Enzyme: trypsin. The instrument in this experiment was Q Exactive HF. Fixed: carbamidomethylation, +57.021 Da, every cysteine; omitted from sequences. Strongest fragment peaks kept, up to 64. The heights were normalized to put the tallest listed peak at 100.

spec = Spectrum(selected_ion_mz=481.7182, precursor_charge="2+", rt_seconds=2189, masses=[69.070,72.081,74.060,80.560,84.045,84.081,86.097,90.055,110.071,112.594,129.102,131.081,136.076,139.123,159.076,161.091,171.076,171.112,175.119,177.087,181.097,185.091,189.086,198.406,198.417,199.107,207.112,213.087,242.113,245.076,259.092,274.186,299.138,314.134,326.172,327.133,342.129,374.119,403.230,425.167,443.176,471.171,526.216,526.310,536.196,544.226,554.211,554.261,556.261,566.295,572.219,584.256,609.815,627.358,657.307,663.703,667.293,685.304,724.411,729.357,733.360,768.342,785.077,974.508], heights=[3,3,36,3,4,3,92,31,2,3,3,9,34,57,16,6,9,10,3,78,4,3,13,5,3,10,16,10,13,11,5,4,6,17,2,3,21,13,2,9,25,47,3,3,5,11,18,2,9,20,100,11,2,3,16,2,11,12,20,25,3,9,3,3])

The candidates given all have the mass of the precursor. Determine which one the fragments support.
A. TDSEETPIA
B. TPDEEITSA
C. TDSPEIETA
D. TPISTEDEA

Option B. Count of matched b and y ions: 1 for A, 7 for B, 1 for C and 2 for D.

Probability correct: 0.99
Labelled peaks: y1 = 90.06, y2 = 177.09, b2 = 199.11, b3 = 314.13, b4 = 443.18, b5 = 572.22, b6 = 685.30, y2-H2O = 159.08, b2-H2O = 181.10, b4-H2O = 425.17, b5-H2O = 554.21, b6-H2O = 667.29, b7-H2O = 768.34, a1 = 74.06, a2 = 171.11, a5 = 544.23, a6 = 657.31, TS-CO internal = 161.09, TS-H2O internal = 171.08, PD-CO internal = 185.09, TS internal = 189.09, PD internal = 213.09, DE internal = 245.08, EE internal = 259.09, PDE internal = 342.13, DEE internal = 374.12, PDEE internal = 471.17, PDEEI internal = 584.26, imm E-H2O = 84.05, imm L/I = 86.10